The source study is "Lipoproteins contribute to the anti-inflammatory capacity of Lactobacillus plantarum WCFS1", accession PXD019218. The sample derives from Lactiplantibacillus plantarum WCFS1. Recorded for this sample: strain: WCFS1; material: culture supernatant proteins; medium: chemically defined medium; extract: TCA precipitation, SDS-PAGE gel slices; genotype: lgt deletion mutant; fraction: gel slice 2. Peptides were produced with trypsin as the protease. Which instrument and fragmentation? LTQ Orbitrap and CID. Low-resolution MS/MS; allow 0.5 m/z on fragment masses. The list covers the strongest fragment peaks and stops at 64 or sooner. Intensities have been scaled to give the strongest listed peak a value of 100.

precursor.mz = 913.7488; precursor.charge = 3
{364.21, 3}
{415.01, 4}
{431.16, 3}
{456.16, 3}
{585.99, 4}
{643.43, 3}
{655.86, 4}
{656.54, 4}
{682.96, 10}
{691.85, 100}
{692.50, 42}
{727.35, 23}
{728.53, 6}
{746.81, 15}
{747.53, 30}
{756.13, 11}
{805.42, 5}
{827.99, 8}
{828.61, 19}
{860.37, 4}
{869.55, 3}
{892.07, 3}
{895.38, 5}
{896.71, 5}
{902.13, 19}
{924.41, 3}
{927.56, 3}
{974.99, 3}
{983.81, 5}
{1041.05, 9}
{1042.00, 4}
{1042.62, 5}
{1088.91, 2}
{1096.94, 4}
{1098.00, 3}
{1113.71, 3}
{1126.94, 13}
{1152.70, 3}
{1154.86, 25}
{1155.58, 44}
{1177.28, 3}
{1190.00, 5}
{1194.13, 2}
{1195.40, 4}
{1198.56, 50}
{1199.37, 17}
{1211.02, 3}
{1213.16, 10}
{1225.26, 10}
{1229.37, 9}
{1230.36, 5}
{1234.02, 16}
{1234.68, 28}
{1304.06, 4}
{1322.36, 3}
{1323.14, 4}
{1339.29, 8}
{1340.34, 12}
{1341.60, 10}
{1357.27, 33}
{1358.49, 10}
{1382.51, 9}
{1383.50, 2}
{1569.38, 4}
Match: SGQASGGNDNNQVQPDQDVTPTSGTHK - secure
Monoisotopic mass: 2738.2128 Da; Mass error: +4.3 ppm; Intensity explained: 54%; Cleavage: one end was not made by the enzyme
Peak assignments:
364.21,y(7)++
431.16,b(5)
643.43,y(12)++
682.96,y(13)-H2O++
691.85,y(13)++
727.35,y(7)
728.53,y(7) M+1
746.81,y(14)-H2O++
756.13,b(9)-H2O or y(14)++
805.42,y(15)++
869.55,y(16)++
927.56,y(9)
1041.05,y(19)++
1088.91,y(20)-H2O++
1096.94,b(22)-H2O++
1126.94,y(21)++
1154.86,y(22)++
1198.56,y(23)++
1225.26,y(24)-H2O++ or y(24)-NH3++
1229.37,b(13)
1230.36,b(13) M+1
1234.02,y(24)++
1340.34,b(14)-NH3
1357.27,b(14)
1382.51,y(13)
1383.50,y(13) M+1
1569.38,b(16)